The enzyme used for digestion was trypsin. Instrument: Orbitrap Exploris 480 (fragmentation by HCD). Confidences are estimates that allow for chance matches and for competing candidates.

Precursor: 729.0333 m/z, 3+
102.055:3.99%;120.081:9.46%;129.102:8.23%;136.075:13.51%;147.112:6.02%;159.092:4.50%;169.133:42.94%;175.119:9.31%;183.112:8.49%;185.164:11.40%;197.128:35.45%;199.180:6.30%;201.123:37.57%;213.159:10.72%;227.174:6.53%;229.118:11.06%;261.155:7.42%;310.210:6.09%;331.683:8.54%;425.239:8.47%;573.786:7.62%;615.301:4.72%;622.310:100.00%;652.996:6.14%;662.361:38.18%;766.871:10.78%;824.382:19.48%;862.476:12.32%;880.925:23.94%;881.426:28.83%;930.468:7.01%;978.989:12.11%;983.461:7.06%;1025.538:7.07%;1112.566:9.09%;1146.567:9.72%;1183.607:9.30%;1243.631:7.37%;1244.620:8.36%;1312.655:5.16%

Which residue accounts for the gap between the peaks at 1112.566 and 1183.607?
Observed 71.041, residue mass 71.037, matched to alanine (A).

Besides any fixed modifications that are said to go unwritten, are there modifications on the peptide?
Modifications to report: none.

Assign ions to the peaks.
y1 = 175.119 | y5 = 662.361 | y5++ = 331.683 | y7 = 862.476 | y8 = 1025.538 | y9 = 1112.566 | y10 = 1183.607 | y11 = 1312.655 | y13++ = 766.871 | y14++ = 824.382 | y15++ = 880.925 | y16++ = 930.468 | y17++ = 978.989 | y17+++ = 652.996 | b2 = 229.118 | b4 = 425.239 | a1 = 102.055 | a2 = 201.123 | int(VP-CO) = 169.133 | int(VI-CO) = 185.164 | int(VP) = 197.128 | int(VI) = 213.159 | int(PVI) = 310.210 | F immonium = 120.081 | Y immonium = 136.075 | y15++ iso1 = 881.426

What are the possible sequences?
{"EVPVIDGYEASYSIPKFDR": "very high, 99%"}